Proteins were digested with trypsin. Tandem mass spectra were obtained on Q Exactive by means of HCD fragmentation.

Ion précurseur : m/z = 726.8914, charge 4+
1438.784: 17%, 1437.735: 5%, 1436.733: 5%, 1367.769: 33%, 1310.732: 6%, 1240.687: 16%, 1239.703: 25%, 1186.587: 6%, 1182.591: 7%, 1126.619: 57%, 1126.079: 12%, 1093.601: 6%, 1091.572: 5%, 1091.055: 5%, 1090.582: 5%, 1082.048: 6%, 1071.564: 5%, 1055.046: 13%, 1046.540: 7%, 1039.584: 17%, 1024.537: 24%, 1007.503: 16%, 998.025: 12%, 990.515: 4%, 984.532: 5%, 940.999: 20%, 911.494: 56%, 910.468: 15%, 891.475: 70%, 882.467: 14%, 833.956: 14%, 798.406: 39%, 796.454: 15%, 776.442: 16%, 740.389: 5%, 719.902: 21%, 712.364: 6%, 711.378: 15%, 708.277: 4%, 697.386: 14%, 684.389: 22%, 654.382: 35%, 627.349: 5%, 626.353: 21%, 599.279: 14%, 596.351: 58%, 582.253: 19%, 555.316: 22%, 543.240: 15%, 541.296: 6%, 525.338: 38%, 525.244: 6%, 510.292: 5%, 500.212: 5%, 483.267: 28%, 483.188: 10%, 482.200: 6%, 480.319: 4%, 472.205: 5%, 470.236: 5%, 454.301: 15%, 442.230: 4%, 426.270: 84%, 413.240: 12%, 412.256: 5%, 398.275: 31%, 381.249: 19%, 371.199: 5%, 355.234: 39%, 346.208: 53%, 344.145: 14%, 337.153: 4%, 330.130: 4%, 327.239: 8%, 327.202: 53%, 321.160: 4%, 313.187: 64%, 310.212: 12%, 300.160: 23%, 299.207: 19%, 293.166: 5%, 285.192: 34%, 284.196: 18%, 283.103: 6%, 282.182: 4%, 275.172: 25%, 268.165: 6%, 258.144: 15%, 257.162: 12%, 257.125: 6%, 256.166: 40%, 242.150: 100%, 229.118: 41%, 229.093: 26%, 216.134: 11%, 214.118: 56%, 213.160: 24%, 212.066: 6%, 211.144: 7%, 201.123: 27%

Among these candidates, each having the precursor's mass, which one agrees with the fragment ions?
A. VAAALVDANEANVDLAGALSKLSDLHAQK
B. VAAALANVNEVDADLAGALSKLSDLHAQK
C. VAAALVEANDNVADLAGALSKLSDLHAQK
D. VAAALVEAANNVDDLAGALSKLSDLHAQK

Option D. b and y ions matched in the spectrum: 22 for A, 20 for B, 24 for C and 30 for D.

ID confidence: 0.99
Fragment annotation: 201.123 -> internal LS, 213.160 -> internal LV, 214.118 -> internal NV, 216.134 -> internal SK, 229.093 -> internal NN, 229.118 -> internal VE, 242.150 -> b3, 256.166 -> internal AAL, 257.125 -> internal AAN, 257.162 -> y2-H2O, 258.144 -> y2-NH3, 275.172 -> y2, 284.196 -> internal ALV, 285.192 -> a4, 313.187 -> b4, 327.202 -> internal AAAL, 330.130 -> internal VDD, 344.145 -> internal DDL, 346.208 -> y3, 355.234 -> internal AALV, 398.275 -> a5, 413.240 -> internal ALVE, 426.270 -> b5, 483.267 -> y4, 525.338 -> b6, 596.351 -> y5, 654.382 -> b7, 684.389 -> y13(2+), 711.378 -> y6, 719.902 -> y14(2+), 776.442 -> y15(2+), 796.454 -> b9, 798.406 -> y7, 833.956 -> y16(2+), 882.467 -> y17-H2O(2+), 891.475 -> y17(2+), 911.494 -> y8, 940.999 -> y18(2+), 998.025 -> y19(2+), 1007.503 -> b11-NH3, 1024.537 -> b11, 1039.584 -> y9, 1046.540 -> y20-NH3(2+), 1055.046 -> y20(2+), 1082.048 -> y21-NH3(2+), 1090.582 -> y21(2+), 1126.079 -> y22(2+), 1126.619 -> y10, 1239.703 -> y11, 1310.732 -> y12, 1367.769 -> y13, 1438.784 -> y14